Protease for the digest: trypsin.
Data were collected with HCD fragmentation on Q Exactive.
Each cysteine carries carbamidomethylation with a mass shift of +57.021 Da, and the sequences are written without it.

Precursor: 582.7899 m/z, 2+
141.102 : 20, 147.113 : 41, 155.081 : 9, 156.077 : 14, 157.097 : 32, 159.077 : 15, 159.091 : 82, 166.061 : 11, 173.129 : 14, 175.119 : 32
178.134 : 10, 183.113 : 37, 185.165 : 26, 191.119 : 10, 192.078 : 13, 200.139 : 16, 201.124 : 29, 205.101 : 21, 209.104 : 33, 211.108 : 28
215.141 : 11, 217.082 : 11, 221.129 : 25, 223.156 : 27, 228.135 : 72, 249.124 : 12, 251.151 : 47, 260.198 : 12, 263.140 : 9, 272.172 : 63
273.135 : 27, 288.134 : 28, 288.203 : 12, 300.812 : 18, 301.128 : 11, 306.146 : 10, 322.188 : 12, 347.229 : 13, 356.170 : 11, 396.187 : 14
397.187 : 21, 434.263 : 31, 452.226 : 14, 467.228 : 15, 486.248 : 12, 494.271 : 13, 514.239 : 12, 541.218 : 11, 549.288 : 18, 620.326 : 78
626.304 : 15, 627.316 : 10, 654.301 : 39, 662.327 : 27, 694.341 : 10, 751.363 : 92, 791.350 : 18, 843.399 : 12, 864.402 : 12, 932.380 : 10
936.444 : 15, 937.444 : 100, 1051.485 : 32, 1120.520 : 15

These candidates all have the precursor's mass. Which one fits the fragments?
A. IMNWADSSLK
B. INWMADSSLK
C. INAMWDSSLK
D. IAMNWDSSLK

INWMADSSLK, listed as B.

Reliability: 0.99
Peak labels: [(147.113, "y_1"), (159.091, "imm(W)"), (173.129, "int. SL-CO"), (183.113, "int. SL-H2O"), (200.139, "a_2"), (201.124, "int. SL"), (211.108, "b_2-NH3"), (228.135, "b_2"), (260.198, "y_2"), (273.135, "int. NW-CO"), (301.128, "int. NW"), (347.229, "y_3"), (397.187, "b_3-NH3"), (434.263, "y_4"), (549.288, "y_5"), (620.326, "y_6"), (751.363, "y_7"), (937.444, "y_8"), (1051.485, "y_9")]